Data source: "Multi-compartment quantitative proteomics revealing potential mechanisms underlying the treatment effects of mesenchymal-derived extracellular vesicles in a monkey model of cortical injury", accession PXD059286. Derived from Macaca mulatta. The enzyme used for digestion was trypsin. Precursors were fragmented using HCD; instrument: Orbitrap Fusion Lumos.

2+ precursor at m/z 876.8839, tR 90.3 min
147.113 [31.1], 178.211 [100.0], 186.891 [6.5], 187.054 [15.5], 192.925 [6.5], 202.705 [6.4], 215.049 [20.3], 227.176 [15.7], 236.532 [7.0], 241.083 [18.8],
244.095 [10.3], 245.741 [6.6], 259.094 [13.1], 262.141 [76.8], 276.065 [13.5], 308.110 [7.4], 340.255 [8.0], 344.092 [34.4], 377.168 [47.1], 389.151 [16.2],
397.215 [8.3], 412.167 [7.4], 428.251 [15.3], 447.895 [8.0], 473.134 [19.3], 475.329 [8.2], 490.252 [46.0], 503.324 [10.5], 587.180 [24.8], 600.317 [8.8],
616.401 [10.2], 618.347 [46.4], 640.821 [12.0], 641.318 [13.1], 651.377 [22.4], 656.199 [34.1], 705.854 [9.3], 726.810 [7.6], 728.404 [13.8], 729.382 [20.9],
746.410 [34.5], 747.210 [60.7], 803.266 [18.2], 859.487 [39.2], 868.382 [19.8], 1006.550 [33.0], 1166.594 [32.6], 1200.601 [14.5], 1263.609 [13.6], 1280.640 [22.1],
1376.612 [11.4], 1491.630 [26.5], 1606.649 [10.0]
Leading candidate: C(pyrocam)AEENC(cam)FIQKLDDK [0.75] or none of these [0.25]
Measured neutral mass: 1751.753 Da
Peak identities:
  147.113 y1
  187.054 a2
  215.049 b2
  241.083 internal-EE-H2O
  244.095 internal-EN
  259.094 internal-EE
  262.141 y2
  308.110 internal-C(cam)F
  344.092 b3
  377.168 y3
  473.134 b4
  490.252 y4
  587.180 b5
  618.347 y5
  640.821 y10++
  641.318 y10++ 13C
  728.404 y6-H2O
  729.382 y6-NH3
  746.410 y6
  747.210 b6
  859.487 y7
  868.382 prec-NH3++
  1006.550 y8
  1166.594 y9
  1263.609 y10-NH3
  1280.640 y10
  1376.612 b11
  1491.630 b12
  1606.649 b13